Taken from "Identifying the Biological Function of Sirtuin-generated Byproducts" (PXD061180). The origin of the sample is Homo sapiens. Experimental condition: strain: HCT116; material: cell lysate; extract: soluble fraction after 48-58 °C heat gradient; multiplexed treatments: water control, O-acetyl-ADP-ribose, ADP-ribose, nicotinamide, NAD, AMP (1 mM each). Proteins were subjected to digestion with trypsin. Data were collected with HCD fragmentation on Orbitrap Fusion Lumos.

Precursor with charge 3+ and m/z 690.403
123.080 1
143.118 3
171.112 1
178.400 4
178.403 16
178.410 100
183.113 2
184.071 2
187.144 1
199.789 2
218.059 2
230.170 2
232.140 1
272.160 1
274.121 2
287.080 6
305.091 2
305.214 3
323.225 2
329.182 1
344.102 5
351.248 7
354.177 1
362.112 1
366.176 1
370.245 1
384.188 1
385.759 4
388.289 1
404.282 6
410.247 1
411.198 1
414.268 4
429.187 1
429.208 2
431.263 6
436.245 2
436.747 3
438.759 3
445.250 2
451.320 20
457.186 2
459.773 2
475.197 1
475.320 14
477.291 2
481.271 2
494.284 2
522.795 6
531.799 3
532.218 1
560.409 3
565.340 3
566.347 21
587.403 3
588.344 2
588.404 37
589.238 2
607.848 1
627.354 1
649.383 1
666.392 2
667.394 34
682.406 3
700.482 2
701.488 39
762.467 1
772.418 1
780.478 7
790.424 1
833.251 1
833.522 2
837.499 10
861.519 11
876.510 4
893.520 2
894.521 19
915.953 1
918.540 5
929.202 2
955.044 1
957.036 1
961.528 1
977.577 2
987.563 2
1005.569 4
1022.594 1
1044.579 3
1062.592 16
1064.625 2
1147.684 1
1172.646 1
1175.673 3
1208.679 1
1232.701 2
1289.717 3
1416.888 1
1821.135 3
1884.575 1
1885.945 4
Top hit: (+304.21)-VAIIC(+57.02)GSGLGGLTDK(+304.21)
Conf.: almost certain, 99%
Molecular formula: C78[13C]14H159N19[15N]4O27S | Calculated monoisotopic mass: 2068.1848 Da | Cleavages seen: 14 of 14 | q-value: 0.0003 | From protein: Purine nucleoside phosphorylase (PNP, P00491) | Residues: 27-41 | Taxon: Homo sapiens | Cleavage: one end was not made by the enzyme | Order taken from the database: none
Peak assignments: 143.118 internal GL-CO | 171.112 internal GL | 218.059 internal C(+57.02)G | 272.160 internal GLT | 274.121 internal IC(+57.02) | 287.080 internal C(+57.02)GS-H2O | 305.091 internal C(+57.02)GS | 305.214 cleaved tag | 329.182 internal GGLT | 362.112 internal C(+57.02)GSG | 404.282 b1 | 410.247 y5-H2O++ | 438.759 y6-H2O++ | 451.320 y1 | 475.320 b2 | 560.409 a3 | 566.347 y2 | 588.404 b3 | 649.383 y3-H2O | 667.394 y3 | 701.488 b4 | 762.467 y4-H2O | 780.478 y4 | 833.522 a5 | 837.499 y5 | 861.519 b5 | 876.510 y6-H2O | 894.521 y6 | 918.540 b6 | 977.577 a7 | 987.563 b7-H2O | 1005.569 b7 | 1044.579 b8-H2O | 1062.592 b8 | 1064.625 y8 | 1147.684 a9 | 1175.673 b9 | 1208.679 y10 | 1232.701 b10 | 1289.717 b11